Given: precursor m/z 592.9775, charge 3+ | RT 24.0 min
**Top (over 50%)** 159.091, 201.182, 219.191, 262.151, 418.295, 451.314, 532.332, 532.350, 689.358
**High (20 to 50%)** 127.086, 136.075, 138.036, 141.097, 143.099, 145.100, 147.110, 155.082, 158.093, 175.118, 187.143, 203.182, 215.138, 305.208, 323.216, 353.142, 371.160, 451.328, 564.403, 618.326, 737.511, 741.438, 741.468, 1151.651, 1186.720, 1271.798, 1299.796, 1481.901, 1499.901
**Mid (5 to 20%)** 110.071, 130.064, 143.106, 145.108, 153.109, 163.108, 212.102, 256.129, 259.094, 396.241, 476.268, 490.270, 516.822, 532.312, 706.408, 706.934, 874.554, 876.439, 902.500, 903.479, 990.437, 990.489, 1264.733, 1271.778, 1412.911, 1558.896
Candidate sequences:
  [iTRAQ8plex]-LNPGTDWAQIDSR | confident, 99%
Modifications: an iTRAQ 8-plex tag on the N-terminus
Matched intensity: 27%
Cleavages seen: 8 of 12
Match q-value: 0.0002
Assigned peaks: y1-NH3 at 158.093, imm W at 159.091, y1 at 175.118, PGT internal at 256.129, y2 at 262.151, b1 at 418.295, y4 at 490.270, b2 at 532.332, y5 at 618.326, y6 at 689.358, b6 at 902.500

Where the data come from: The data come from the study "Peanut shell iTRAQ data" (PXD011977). Derived from Arachis hypogaea. Recorded for this sample: run type: fraction series; material: shell; extract: high-pH reversed-phase peptide fraction; itraq channels: mixed treatment conditions. The proteins underwent trypsin digestion. For these measurements the instrument was TripleTOF 5600.